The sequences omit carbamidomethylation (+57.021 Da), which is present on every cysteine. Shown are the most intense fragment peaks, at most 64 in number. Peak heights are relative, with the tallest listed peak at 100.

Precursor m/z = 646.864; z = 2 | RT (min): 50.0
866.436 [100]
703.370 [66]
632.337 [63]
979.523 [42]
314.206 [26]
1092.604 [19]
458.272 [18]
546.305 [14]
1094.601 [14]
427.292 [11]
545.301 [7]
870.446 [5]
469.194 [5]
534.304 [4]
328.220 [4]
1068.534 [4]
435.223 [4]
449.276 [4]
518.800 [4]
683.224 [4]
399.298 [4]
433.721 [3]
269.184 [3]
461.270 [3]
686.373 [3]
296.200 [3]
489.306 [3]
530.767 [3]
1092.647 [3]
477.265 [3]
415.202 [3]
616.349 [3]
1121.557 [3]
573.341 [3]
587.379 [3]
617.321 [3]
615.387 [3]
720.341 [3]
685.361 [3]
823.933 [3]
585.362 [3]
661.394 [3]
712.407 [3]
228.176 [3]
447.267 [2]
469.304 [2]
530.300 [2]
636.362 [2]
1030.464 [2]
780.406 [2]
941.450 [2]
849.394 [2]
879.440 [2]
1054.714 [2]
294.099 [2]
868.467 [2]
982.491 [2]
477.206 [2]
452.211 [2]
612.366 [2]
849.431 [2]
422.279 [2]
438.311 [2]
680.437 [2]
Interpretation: TVIIYASSPVSR
Confidence: very high, 99%
PTMs: none; Formula: C58H97N15O18; Matched intensity: 70%; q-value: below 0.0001; Source protein: ASCH domain-containing protein (Fjoh_3659, A5FDQ4); Location: 36-47; Protein's organism: Flavobacterium johnsoniae; Precursor neutral mass: 1291.713 Da; Stretches of unproven order: T1-V2, P9-R12
Fragment annotation: 296.200 = b3-H2O, 314.206 = b3, 399.298 = a4, 427.292 = b4, 433.721 = y8^2, 435.223 = internal IYAS, 458.272 = y4, 489.306 = internal VIIY, 545.301 = y5, 632.337 = y6, 661.394 = b6, 685.361 = y7-H2O, 703.370 = y7, 866.436 = y8, 979.523 = y9, 1092.604 = y10

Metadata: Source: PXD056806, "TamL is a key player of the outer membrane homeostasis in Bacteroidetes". Sample: Flavobacterium johnsoniae. Conditions of this sample: medium: CYE medium. Digestion protease: trypsin. The data come from timsTOF Pro.